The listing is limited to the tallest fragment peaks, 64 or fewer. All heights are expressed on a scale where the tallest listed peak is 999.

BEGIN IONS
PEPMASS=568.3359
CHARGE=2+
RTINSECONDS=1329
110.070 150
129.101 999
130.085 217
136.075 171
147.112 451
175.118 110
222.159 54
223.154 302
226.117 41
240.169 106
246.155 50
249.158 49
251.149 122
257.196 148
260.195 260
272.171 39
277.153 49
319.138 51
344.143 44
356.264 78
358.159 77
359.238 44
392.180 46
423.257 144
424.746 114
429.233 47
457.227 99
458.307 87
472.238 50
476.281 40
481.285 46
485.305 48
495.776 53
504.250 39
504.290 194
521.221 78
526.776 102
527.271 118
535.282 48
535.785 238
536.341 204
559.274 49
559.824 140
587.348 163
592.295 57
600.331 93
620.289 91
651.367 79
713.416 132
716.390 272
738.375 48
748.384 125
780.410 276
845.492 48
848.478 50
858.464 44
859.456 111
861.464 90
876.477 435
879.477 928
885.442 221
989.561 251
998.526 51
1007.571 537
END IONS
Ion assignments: 129.10 y1-H2O; 130.09 y1-NH3; 136.08 immonium Y; 147.11 y1; 240.17 b2-NH3; 249.16 internal-LY-CO; 257.20 b2; 260.20 y2; 277.15 internal-LY; 344.14 internal-VED; 356.26 b3; 358.16 internal-EDL; 392.18 internal-DLY; 423.26 y3; 457.23 internal-VEDL; 472.24 internal-KVED; 485.31 b4; 495.78 y8-NH3²⁺; 504.29 y8²⁺; 521.22 internal-EDLY; 536.34 y4; 559.82 precursor-NH3²⁺; 600.33 b5; 651.37 y5; 713.42 b6; 780.41 y6; 848.48 a7; 858.46 b7-H2O; 859.46 b7-NH3; 861.46 y7-H2O; 876.48 b7; 879.48 y7; 989.56 b8; 1007.57 y8
Rank 1: KKVEDLYIK (confidence 99%)
PTMs: none; Chemical formula: C53H90N12O15; Monoisotopic mass: 1134.6649 Da; Error: -6.7 ppm; Cleavages seen: 8 of 8; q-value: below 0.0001; Protein's organism: Flavobacterium johnsoniae; Precursor neutral mass: 1134.657 Da

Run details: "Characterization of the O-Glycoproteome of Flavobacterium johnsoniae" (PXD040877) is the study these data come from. Material from Flavobacterium johnsoniae UW101 was analysed. Conditions of this sample: strain: UW101; material: soluble fraction; extract: SDS-PAGE gel bands, trypsin digest. Proteins were cut into peptides with trypsin. Instrument of acquisition: Orbitrap Fusion Lumos.